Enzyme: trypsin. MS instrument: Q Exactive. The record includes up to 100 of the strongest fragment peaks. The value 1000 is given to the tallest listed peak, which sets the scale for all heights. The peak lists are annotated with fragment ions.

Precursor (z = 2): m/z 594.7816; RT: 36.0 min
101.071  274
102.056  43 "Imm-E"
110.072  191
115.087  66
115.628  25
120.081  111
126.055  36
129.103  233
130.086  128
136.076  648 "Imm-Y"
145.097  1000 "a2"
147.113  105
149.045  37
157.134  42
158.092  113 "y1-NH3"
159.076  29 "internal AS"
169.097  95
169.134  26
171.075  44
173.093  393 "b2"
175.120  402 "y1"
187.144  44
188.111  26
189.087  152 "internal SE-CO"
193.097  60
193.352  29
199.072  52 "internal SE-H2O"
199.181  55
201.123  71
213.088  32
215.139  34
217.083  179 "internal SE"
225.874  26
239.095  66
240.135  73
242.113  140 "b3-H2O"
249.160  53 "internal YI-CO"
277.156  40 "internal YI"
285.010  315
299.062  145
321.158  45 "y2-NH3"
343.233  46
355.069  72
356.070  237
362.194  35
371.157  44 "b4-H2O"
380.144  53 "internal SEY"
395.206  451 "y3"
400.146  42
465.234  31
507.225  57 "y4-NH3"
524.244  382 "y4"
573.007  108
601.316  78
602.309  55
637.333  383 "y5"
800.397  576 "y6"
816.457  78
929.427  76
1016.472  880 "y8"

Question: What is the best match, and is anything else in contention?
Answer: TASEYIEGYR, probability 99%

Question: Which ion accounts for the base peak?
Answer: m/z 145.097 = a2; the first 2 residues (TA), charge 1+, minus CO.

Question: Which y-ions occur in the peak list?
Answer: y1, y3, y4, y5, y6 and y8.

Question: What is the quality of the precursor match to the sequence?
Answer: The mass error is +2.3 ppm, as the calculated m/z is 594.7802.

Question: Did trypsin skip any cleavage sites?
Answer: No missed cleavages.